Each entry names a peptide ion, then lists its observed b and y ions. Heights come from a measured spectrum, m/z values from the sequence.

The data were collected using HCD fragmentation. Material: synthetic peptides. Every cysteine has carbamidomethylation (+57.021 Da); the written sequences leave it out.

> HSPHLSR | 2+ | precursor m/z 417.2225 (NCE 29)
696.379, 31 y6 | 609.347, 100 y5 | 512.294, 7 y4 | 375.235, 3 y3 | 348.693, 3 y6++ | 305.177, 2 y5++ | 262.151, 2 y2 | 256.651, 13 y4++ |
225.098, 61 b2 | 175.119, 17 y1

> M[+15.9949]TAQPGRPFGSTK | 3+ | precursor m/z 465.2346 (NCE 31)
1145.606, 1 y11 | 1074.569, 1 y10 | 946.510, 25 y9 | 849.458, 3 y8 | 636.335, 6 y6 | 623.831, 4 y12++ | 573.307, 14 y11++ | 539.282, 1 y5 |
537.788, 5 y10++ | 473.759, 100 y9++ | 448.186, 1 b4 | 425.233, 3 y8++ | 396.722, 1 y7++ | 392.214, 3 y4 | 335.193, 1 y3 | 320.127, 2 b3 |
318.671, 1 y6++ | 249.090, 9 b2 | 248.160, 4 y2 | 147.113, 8 y1

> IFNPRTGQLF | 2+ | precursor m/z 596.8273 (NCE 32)
1079.563, 30 y9 | 1027.568, 10 b9 | 932.495, 100 y8 | 914.484, 49 b8 | 818.452, 92 y7 | 786.426, 3 b7 | 729.404, 1 b6 | 721.399, 4 y6 |
628.357, 3 b5 | 565.298, 1 y5 | 540.285, 7 y9++ | 514.288, 1 b9++ | 466.751, 1 y8++ | 457.746, 4 b8++ | 409.730, 2 y7++ | 375.203, 9 b3 |
279.170, 13 y2 | 261.160, 38 b2 | 166.086, 26 y1

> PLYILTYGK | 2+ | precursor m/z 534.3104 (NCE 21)
970.561, 16 y8 | 921.508, 1 b8 | 864.487, 1 b7 | 857.477, 100 y7 | 701.423, 2 b6 | 694.413, 21 y6 | 600.376, 6 b5 | 581.329, 18 y5 |
487.292, 9 b4 | 485.784, 1 y8++ | 468.245, 10 y4 | 429.242, 1 y7++ | 374.207, 18 b3 | 367.198, 4 y3 | 211.144, 54 b2 | 204.134, 3 y2 |
147.113, 2 y1

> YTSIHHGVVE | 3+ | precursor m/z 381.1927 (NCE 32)
895.442, 4 b8 | 796.374, 21 b7 | 739.352, 3 b6 | 602.293, 6 b5 | 448.225, 4 b8++ | 439.230, 9 y8++ | 403.219, 8 y4 | 398.690, 18 b7++ |
370.180, 4 b6++ | 265.118, 18 b2 | 247.129, 10 y2 | 148.060, 100 y1